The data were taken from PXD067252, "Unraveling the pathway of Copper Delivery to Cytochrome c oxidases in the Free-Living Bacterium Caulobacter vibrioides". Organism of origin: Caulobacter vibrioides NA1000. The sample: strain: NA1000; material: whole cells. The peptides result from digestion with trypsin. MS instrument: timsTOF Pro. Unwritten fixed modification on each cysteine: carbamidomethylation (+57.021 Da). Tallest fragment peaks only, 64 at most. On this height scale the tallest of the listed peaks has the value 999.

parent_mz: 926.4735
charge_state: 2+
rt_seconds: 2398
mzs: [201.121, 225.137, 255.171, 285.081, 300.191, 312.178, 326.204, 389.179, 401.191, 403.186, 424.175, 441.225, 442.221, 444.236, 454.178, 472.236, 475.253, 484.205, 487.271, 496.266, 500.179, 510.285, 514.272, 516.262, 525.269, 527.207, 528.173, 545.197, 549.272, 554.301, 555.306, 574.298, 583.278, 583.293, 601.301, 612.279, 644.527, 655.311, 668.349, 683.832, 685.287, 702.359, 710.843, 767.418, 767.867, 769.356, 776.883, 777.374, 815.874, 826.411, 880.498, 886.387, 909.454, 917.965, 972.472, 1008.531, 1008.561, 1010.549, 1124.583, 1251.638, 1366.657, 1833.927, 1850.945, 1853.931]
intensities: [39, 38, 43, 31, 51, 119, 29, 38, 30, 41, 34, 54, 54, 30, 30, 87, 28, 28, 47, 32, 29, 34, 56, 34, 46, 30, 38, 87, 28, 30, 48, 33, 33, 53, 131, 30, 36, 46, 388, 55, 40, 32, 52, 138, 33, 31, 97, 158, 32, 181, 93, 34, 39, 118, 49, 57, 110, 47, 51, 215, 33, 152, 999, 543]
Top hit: SLVWDGADQLVNLEHR
Chance of being right: 0.99
Calculated monoisotopic mass: 1850.9275 Da; Explained intensity: 36%; Source protein: DUF3089 domain-containing protein (CCNA_01500, A0A0H3C6S2); Residues: 258-273; Order not fixed by the main ion series: S1-L2, G6-D8, H15-R16
Peak annotations: 312.178 = y2, 441.225 = y3, 554.301 = y4, 668.349 = y5, 767.418 = y6, 880.498 = y7, 1008.561 = y8, 1251.638 = y11, 1366.657 = y12, 683.832 = y12++, 776.883 = y13++, 826.411 = y14++, 201.121 = b2, 300.191 = b3, 601.301 = b5, 496.266 = y8-NH3++, 767.867 = y13-H2O++, 583.293 = b5-H2O, 917.965 = precursor-NH3++